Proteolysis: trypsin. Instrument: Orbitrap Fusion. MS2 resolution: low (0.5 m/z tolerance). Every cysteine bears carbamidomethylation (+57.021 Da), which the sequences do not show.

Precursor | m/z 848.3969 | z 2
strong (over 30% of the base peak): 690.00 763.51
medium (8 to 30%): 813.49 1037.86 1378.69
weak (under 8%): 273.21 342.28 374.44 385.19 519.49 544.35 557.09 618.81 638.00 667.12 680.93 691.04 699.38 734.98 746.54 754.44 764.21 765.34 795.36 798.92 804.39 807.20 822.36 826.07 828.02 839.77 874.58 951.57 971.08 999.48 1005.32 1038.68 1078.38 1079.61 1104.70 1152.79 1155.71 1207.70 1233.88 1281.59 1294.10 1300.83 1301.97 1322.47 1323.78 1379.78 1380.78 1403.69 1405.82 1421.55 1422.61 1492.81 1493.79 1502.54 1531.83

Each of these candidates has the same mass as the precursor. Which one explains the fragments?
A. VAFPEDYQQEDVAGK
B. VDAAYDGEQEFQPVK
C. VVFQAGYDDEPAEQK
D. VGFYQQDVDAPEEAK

Candidate A. Matched ions (b and y): 18 for A, 3 for B, 3 for C and 1 for D.

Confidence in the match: 99%
Assigned peaks:
y4	374.44
b5	544.35
y12-H2O++	680.93
y12++	690.00
y13++	763.51
y14++	798.92
b7-H2O	804.39
b7	822.36
y9	1037.86
y9 iso1	1038.68
b9	1078.38
y10	1152.79
b10	1207.70
y11	1281.59
b11	1322.47
y12	1378.69
y12 iso1	1379.78
b13	1492.81
b13 iso1	1493.79